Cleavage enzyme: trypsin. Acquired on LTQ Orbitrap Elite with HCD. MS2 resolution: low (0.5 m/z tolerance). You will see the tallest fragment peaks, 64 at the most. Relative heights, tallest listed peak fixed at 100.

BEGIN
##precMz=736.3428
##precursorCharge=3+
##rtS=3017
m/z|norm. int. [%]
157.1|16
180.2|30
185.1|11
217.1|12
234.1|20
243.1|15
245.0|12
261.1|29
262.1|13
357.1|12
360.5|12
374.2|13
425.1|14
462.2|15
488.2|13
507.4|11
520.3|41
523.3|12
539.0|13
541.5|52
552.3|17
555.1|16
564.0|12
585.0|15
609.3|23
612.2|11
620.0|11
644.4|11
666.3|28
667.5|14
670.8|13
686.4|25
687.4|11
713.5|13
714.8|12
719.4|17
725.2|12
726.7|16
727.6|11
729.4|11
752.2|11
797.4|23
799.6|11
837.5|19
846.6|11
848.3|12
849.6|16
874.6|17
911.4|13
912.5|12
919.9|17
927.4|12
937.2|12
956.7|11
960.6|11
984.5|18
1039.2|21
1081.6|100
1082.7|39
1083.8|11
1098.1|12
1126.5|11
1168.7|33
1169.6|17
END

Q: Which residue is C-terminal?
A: K, lysine.

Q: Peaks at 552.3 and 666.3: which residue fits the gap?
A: For a gap of 114.0, the match is asparagine (N), with residue mass 114.0.

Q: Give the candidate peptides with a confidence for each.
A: IM(ox)YQNMNQSPFEVFVESK
Est. probability: 95%

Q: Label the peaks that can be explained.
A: 234.1 = y2, 243.1 = b2-H2O, 261.1 = b2, 462.2 = y4, 520.3 = b8^2, 541.5 = y9^2, 552.3 = b4, 564.0 = b9^2, 585.0 = y10^2, 609.3 = y5, 612.2 = b10^2, 666.3 = b5, 667.5 = b5+i, 797.4 = b6, 837.5 = y7, 911.4 = b7, 984.5 = y8, 1081.6 = y9, 1082.7 = y9+i, 1126.5 = b9, 1168.7 = y10, 1169.6 = y10+i

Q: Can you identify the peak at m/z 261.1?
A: mz=261.1; ion=b2; description=the first 2 residues (IM), charge 1+

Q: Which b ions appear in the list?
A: b2, b4, b5, b6, b7, b8, b9 and b10.

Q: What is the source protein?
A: Peptidase M23 (Ccel_2905, B8I899, Ruminiclostridium cellulolyticum), residues 117 to 134.

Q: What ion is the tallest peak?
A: That peak, m/z 1081.6, is y9: the last 9 residues (PFEVFVESK), charge 1+.